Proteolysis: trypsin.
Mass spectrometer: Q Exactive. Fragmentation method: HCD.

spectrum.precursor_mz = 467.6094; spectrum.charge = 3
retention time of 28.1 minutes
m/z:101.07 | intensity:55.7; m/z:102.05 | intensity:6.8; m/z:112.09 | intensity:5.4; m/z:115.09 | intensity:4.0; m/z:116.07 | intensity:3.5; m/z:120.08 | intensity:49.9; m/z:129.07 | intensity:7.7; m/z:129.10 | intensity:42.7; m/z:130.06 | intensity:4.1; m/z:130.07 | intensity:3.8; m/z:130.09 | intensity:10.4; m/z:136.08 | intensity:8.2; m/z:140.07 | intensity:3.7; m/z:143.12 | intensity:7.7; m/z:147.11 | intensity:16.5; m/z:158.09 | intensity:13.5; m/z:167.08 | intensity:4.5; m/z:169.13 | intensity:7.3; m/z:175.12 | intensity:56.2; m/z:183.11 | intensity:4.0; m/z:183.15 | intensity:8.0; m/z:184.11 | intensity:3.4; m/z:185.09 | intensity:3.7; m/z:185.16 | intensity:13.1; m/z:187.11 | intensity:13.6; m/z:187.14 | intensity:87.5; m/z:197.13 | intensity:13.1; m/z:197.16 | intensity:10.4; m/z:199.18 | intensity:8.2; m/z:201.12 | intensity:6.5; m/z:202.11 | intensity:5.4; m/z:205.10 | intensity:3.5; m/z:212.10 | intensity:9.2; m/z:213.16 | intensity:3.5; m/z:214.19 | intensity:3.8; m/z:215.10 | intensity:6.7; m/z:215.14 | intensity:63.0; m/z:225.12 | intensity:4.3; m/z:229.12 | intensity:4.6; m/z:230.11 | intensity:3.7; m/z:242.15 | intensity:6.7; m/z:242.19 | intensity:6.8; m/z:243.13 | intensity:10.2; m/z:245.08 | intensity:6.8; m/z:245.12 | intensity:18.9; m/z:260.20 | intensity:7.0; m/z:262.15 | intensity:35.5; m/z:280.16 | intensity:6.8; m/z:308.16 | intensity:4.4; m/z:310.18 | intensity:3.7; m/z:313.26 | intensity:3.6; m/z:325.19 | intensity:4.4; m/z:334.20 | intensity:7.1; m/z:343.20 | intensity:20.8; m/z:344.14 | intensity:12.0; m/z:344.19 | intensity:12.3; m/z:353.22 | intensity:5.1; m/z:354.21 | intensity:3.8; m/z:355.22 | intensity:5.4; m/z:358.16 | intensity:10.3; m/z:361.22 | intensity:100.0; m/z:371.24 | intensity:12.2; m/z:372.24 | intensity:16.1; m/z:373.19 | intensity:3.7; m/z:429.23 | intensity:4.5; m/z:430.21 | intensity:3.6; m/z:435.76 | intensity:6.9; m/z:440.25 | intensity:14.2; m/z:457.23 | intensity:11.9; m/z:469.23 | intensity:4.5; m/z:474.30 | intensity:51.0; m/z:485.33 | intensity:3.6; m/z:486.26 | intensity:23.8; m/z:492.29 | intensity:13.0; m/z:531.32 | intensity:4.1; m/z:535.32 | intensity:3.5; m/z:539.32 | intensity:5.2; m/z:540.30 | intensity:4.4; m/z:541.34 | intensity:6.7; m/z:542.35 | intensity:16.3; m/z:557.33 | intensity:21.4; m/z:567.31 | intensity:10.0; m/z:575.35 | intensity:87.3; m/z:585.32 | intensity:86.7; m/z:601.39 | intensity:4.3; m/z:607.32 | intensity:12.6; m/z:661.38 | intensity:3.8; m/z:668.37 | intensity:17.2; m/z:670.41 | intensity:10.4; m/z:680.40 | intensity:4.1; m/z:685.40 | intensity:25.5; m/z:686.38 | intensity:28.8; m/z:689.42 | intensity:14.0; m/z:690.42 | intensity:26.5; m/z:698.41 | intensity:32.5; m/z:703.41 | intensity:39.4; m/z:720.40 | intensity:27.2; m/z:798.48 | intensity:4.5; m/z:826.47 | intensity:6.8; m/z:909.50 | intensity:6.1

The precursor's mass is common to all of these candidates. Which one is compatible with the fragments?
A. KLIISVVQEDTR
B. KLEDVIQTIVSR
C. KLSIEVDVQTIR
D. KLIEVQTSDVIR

Select B (KLEDVIQTIVSR).

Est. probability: 0.99
Peak identities: 361.22 = y3, 187.14 = int. TI-CO, 575.35 = y5, 585.32 = b5, 215.14 = int. TI, 175.12 = y1, 101.07 = Imm-Q, 474.30 = y4, 703.41 = y6, 262.15 = y2, 698.41 = b6, 686.38 = y6-NH3, 685.40 = y6-H2O, 486.26 = b4, 557.33 = a5, 245.12 = y2-NH3, 187.11 = int. VS, 158.09 = y1-NH3, 197.13 = int. TI-H2O, 185.16 = int. VI-CO, 344.19 = y3-NH3, 344.14 = int. EDV, 457.23 = int. LEDV, 670.41 = a6, 358.16 = int. LED, 243.13 = int. LE, 567.31 = b5-H2O, 212.10 = int. QT-H2O, 826.47 = b7, 102.05 = Imm-E, 242.19 = b2, 245.08 = int. ED, 215.10 = int. DV, 242.15 = int. IQ, 909.50 = b8-H2O, 112.09 = Imm-R-NH3, 353.22 = b3-H2O, 469.23 = b4-NH3, 798.48 = y7-H2O, 225.12 = int. LE-H2O, 680.40 = b6-H2O, 214.19 = a2, 230.11 = int. QT, 213.16 = int. VI